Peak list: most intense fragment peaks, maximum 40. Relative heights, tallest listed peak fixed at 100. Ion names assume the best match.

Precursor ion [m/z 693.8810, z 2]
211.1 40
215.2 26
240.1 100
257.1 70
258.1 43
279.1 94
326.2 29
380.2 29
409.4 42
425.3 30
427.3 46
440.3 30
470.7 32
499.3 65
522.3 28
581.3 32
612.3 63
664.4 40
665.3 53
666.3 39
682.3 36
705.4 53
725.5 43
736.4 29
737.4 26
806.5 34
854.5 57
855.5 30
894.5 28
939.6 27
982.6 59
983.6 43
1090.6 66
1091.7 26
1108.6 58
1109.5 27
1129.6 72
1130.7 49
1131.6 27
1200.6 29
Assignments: 279.1 y2, 380.2 y3, 705.4 y6, 806.5 y7, 1129.6 y10, 581.3 b5, 682.3 b6, 894.5 b8, 1108.6 b10, 240.1 b2-H2O, 664.4 b6-H2O, 1090.6 b10-H2O, 440.3 a4, 1091.7 b10-H2O 13C, 1109.5 b10 13C, 1130.7 y10 13C
Putative IDs:
  EKPLLTPDITIM[Oxidation]	99%
Molecular formula: C62H107N13O20S
Error: -0.1 ppm
Bonds covered: 6 of 11
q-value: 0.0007

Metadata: The analysed material came from Arabidopsis thaliana. Enzymatic digestion was performed using trypsin. Acquired on Orbitrap Fusion with HCD. The fragment scans are low resolution (about ±0.5 m/z).